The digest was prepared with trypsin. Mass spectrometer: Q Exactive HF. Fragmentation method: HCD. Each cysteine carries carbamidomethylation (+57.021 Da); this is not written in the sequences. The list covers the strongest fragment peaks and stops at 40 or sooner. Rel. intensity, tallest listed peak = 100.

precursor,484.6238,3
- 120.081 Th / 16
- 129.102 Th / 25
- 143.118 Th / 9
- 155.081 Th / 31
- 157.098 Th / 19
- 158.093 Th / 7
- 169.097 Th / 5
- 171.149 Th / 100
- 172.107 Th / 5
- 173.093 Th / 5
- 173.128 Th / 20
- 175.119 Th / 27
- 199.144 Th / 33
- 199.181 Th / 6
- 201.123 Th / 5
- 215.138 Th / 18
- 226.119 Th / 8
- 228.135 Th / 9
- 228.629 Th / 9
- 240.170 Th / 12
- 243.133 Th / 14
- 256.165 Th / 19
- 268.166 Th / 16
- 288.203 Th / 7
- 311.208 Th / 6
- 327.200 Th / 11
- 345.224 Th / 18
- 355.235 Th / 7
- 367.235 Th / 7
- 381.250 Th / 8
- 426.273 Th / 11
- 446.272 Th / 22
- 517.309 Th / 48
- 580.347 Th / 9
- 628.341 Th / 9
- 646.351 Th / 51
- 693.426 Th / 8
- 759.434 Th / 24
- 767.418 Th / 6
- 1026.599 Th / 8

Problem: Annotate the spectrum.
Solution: 175.119 y1 +R, 288.203 y2 +L, 345.224 y3 +G, 446.272 y4 +T, 517.309 y5 +A, 646.351 y6 +E, 759.434 y7 +L, 1026.599 y10 +PGI, 199.144 b2 +VV, 256.165 b3 +G, 355.235 b4 +V, 426.273 b5 +A, 580.347 b7 +PG, 693.426 b8 +I, 158.093 y1-17, 628.341 y6-18, 171.149 a2, 129.102 internal VG-28, 155.081 internal PG, 157.098 internal VG, 169.097 internal AP, 173.093 internal AT, 215.138 internal LE-28, 226.119 internal APG, 228.135 internal GVA, 243.133 internal LE, 268.166 internal VAP, 327.200 internal VGVA, 381.250 internal PGIL

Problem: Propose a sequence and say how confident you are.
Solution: VVGVAPGILEATGLR
Posterior probability: 99%

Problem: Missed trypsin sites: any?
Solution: There are none.

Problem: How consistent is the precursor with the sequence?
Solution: By calculation the m/z is 484.6242, which means an error of -0.8 ppm.